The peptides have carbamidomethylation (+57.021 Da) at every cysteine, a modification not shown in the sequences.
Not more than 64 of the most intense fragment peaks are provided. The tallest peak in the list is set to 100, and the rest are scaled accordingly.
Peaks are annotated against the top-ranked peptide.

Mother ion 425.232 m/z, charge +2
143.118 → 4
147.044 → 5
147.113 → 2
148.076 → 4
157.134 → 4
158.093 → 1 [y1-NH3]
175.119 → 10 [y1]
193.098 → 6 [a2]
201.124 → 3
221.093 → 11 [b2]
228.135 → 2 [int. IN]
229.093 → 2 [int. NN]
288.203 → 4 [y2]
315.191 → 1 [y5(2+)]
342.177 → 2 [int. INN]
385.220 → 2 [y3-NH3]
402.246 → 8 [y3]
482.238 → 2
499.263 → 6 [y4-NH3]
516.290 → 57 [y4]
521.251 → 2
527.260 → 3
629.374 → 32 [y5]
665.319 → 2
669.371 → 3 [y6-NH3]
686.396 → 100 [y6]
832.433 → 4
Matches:
1. YGINNIR [0.99]
Chemical formula: C37H60N12O11
Taxon: Mus musculus
Order not fixed by the main ion series: none

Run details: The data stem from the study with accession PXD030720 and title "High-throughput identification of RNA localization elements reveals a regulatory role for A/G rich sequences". Sample species: Mus musculus. Enzyme: trypsin. The spectra were recorded on Q Exactive HF. The peak lists were processed by MaxQuant, which moves fragments of known charge to their 1+ m/z.